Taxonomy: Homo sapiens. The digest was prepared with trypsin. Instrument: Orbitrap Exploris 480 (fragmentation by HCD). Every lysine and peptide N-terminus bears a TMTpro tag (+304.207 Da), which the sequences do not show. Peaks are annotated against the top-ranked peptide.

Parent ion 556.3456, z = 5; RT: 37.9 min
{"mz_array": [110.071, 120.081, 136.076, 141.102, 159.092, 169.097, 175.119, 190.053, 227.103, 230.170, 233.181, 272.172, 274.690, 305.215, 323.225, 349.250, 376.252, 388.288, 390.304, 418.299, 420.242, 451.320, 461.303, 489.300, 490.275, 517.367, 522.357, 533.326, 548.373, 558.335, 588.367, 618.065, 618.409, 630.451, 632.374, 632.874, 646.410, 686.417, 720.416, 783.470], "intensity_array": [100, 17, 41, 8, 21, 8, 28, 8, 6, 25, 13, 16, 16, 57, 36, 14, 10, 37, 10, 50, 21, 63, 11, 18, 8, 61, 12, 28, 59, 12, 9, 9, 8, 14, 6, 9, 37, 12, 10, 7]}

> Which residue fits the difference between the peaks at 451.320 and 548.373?
The distance between the peaks is 97.053, which fits the residue mass of proline (P), 97.053.

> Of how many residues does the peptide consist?
The peptide is 13 residues long.

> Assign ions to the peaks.
451.320 -> y1, 548.373 -> y2, 274.690 -> y2++, 418.299 -> b1, 517.367 -> b2, 630.451 -> b3, 618.065 -> b8+++, 390.304 -> a1, 136.076 -> imm Y, 305.215 -> cleaved tag

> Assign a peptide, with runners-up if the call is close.
LVIQDKNKYNTPK [high, 99%]

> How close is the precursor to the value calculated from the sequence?
Calculation gives m/z 556.3464, hence an error of -1.5 ppm.

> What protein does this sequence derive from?
Large ribosomal subunit protein uL18 (RPL5, P46777), residues 36 to 48.

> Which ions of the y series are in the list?
y1 and y2.